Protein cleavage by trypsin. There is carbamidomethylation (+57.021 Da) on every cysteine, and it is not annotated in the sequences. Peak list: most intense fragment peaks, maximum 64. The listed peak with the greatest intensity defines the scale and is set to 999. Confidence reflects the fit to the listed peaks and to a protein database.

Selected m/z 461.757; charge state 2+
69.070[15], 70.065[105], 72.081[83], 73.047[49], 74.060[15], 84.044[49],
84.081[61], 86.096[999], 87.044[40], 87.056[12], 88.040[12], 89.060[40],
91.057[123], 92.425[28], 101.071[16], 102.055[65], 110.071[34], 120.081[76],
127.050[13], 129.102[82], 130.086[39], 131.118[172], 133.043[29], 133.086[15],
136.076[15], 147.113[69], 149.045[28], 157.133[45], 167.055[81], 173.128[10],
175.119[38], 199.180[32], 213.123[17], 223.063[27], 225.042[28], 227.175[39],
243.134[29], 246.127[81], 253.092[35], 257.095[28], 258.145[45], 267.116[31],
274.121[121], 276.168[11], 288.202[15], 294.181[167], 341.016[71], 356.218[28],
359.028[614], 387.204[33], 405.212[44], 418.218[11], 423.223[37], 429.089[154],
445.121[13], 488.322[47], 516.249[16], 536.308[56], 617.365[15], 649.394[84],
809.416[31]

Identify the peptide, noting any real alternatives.
LCLLEFK
Probability correct: 99%

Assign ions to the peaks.
imm(L/I) = 86.096 | y2 = 294.181 | b2 = 274.121 | y5 = 649.394 | y1-H2O = 129.102 | a2 = 246.127 | imm(F) = 120.081 | y1 = 147.113 | imm(E) = 102.055 | imm(K-NH3) = 84.081 | y4 = 536.308 | imm(E-H2O) = 84.044 | y6 2+ = 405.212 | y1-NH3 = 130.086 | int LL = 227.175 | y3 = 423.223 | b3 = 387.204 | int LL-CO = 199.180 | y6 = 809.416 | imm(C(cam)) = 133.043 | int LE = 243.134 | int LLE = 356.218 | int CLLE = 516.249 | y2-H2O = 276.168